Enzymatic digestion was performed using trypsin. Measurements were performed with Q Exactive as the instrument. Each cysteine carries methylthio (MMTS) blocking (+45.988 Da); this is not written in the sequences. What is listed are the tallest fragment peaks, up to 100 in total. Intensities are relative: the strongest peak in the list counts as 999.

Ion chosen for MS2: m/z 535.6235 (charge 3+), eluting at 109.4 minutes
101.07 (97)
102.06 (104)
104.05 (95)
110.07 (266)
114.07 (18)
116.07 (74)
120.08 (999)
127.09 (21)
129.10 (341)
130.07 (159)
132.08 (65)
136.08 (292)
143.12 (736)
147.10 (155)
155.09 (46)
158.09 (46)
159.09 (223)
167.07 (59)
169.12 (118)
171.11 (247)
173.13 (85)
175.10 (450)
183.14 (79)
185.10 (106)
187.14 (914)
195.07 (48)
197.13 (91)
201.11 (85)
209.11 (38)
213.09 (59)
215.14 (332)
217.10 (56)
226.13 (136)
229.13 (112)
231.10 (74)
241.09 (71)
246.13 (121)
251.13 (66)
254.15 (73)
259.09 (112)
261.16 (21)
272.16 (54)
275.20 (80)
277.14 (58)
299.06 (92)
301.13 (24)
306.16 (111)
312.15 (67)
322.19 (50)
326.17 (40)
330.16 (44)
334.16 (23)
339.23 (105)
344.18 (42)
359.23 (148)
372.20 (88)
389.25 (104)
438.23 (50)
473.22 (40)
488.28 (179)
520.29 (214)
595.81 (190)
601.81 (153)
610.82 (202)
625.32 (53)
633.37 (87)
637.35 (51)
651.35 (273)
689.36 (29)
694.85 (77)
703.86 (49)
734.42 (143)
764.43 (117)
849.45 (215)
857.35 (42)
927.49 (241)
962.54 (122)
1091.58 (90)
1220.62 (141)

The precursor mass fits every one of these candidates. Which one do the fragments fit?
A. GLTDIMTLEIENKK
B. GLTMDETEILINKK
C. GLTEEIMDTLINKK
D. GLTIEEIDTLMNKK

Chosen: D (GLTIEEIDTLMNKK).

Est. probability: 99%
Peak identities:
y3 389.25
y4 520.29
y5 633.37
y6 734.42
y7 849.45
y8 962.54
y9 1091.58
y10 1220.62
y10(2+) 610.82
b3 272.16
y10-H2O(2+) 601.81
b3-H2O 254.15
b6-H2O 625.32
a2 143.12
int(IDT-H2O) 312.15
int(TIE-H2O) 326.17
int(IDT) 330.16
int(TIE) 344.18
int(TIEE) 473.22
imm. E 102.06
imm. M 104.05